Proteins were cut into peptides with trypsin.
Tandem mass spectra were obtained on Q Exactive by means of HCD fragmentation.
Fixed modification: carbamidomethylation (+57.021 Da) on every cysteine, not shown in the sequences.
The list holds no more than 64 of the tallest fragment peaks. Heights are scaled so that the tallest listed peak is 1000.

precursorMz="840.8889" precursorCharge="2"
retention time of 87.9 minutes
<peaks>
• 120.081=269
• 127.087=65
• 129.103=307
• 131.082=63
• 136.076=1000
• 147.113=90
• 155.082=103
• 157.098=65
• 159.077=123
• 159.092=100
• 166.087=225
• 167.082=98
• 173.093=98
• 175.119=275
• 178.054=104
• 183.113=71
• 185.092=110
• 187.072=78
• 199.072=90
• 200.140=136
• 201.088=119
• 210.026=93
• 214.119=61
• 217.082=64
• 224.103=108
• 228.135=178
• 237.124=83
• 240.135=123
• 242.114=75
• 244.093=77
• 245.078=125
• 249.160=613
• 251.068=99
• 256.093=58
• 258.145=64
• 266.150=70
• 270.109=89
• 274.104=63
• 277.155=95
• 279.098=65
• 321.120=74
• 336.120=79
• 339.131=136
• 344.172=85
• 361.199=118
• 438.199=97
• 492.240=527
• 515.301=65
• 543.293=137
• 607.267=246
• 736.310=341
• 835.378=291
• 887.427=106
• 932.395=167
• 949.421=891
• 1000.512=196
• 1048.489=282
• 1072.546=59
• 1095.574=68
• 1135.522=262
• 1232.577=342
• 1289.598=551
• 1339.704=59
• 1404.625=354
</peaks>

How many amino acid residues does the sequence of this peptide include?
14 residues.

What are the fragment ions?
y1 +R 175.119
y2 +W 361.199
y3 +M 492.240
y4 +D 607.267
y5 +E 736.310
y6 +V 835.378
y7 +N 949.421
y8 +V 1048.489
y9 +S 1135.522
y10 +P 1232.577
y11 +G 1289.598
y12 +D 1404.625
b2 +LY 277.155
y2-NH3 344.172
y7-NH3 932.395
a2 249.160
internal GP-CO 127.087
internal GP 155.082
internal PS-CO 157.098
internal PS-H2O 167.082
internal PS 185.092
internal VN 214.119
internal ED-CO 217.082
internal GPS-H2O 224.103
internal GPS 242.114
internal ED 245.078
internal DGP 270.109
internal YD 279.098
internal YDG 336.120
Y immonium 136.076
W immonium 159.092

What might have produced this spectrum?
#1 LYDGPSVNVEDMWR: confident, 99%

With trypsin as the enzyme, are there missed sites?
The peptide contains none.

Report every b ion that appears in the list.
b2.

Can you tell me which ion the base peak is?
The identity of the m/z 136.076 peak is Y immonium: the immonium ion of tyrosine.